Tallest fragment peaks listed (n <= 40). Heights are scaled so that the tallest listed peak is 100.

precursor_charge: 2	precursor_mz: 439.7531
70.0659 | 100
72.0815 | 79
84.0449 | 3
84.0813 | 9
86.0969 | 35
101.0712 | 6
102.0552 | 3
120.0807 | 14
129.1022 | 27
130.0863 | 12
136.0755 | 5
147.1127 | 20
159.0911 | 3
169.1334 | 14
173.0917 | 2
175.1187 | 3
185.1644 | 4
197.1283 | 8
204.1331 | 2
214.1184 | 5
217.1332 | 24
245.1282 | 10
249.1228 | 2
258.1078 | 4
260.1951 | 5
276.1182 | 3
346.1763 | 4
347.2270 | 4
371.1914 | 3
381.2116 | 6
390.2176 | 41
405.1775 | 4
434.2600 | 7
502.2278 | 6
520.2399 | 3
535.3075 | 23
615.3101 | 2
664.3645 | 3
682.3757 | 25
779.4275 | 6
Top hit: VPFTSSIK - 99%
PTMs: none
Chemical formula: C41H67N9O12
Calculated mass: 877.4909 Da
Precursor error: +0.8 ppm
Intensity explained: 90%
Bond coverage: 7 of 7
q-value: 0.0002
Residues the ladder does not order: none
Explained peaks:
mz,ion
70.0659,imm. P
72.0815,imm. V
390.2176,y7++
86.0969,imm. L/I
129.1022,y1-H2O
682.3757,y6
217.1332,internal PF-CO
535.3075,y5
147.1127,y1
120.0807,imm. F
169.1334,a2
130.0863,y1-NH3
245.1282,internal PF
84.0813,imm. K-NH3
197.1283,b2
434.2600,y4
779.4275,y7
381.2116,y7-H2O++
260.1951,y2
346.1763,internal PFT
347.2270,y3
258.1078,internal TSS-H2O
520.2399,internal PFTSS
276.1182,internal TSS
664.3645,y6-H2O
249.1228,internal FT

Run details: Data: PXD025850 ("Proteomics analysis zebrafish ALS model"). Species: Danio rerio. Larvae lysed, TCA/acetone precipitation, urea, DTT reduction, iodoacetamide alkylation, trypsin digestion, C18 ZipTip cleanup; Easy-nLC II nanoLC on C18 column coupled to Q Exactive, data-dependent top17, 140 min gradient. Recorded for this sample: material: whole larvae; time: 6 days post fertilization. The peptides result from digestion with trypsin. These spectra were measured on Q Exactive.